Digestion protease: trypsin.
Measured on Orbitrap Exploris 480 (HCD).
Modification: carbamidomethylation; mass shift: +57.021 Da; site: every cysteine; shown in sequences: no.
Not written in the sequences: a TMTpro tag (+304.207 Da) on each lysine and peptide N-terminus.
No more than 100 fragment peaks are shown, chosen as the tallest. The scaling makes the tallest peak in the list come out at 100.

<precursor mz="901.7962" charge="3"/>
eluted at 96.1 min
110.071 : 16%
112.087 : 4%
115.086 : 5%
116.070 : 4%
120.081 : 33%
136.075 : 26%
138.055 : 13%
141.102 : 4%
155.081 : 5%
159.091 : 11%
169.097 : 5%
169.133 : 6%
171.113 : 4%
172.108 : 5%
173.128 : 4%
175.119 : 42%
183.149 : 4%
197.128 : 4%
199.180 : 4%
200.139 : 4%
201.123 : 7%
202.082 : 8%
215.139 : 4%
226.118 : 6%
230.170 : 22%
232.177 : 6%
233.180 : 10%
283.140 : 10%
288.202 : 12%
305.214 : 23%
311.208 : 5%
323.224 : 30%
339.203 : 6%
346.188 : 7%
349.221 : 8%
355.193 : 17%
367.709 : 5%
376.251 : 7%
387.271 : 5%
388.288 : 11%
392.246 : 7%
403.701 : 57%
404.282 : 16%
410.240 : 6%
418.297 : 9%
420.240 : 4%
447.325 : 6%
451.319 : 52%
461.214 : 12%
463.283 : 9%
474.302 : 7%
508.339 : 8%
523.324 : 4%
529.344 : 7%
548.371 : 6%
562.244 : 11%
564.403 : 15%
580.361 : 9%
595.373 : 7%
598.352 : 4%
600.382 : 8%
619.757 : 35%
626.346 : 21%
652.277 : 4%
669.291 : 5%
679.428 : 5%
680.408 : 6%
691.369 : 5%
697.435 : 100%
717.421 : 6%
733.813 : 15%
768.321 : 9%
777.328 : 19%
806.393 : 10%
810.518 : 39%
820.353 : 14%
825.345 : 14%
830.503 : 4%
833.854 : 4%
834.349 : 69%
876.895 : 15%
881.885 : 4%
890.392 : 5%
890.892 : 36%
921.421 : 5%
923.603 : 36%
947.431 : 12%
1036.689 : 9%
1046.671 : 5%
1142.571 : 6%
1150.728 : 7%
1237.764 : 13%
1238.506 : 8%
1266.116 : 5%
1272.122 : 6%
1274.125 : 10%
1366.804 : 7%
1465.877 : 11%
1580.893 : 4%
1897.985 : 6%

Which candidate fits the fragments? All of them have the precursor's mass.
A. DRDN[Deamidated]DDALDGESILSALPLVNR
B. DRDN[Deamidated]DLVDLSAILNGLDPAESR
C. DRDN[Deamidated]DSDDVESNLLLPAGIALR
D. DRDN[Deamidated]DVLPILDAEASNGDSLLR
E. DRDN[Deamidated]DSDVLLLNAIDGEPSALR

DRDN[Deamidated]DSDDVESNLLLPAGIALR, listed as C.

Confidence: 99%
Assignments: immonium R-NH3 at 112.09 | PA-CO internal at 141.10 | PA internal at 169.10 | GI internal at 171.11 | y1 at 175.12 | SN internal at 202.08 | PAG internal at 226.12 | y2 at 288.20 | whole tag at 305.21 | LPAG internal at 339.20 | b3^2 at 346.19 | y7^2 at 349.22 | a1 at 392.25 | b4^2 at 403.70 | PAGIA internal at 410.24 | b1 at 420.24 | b5^2 at 461.21 | PAGIAL internal at 523.32 | y5 at 529.34 | b7^2 at 562.24 | y6 at 600.38 | b8^2 at 619.76 | b9^2 at 669.29 | y7-NH3 at 680.41 | b3 at 691.37 | y7 at 697.44 | b10^2 at 733.81 | b11-H2O^2 at 768.32 | b11^2 at 777.33 | b4 at 806.39 | y8 at 810.52 | b12-H2O^2 at 825.35 | b12^2 at 834.35 | b13-H2O^2 at 881.89 | b13^2 at 890.89 | b5 at 921.42 | y9 at 923.60 | b14^2 at 947.43 | y10 at 1036.69 | y21^2 at 1142.57 | y11 at 1150.73 | y12 at 1237.76 | b8 at 1238.51 | y13 at 1366.80 | y14 at 1465.88 | y15 at 1580.89 | y18 at 1897.99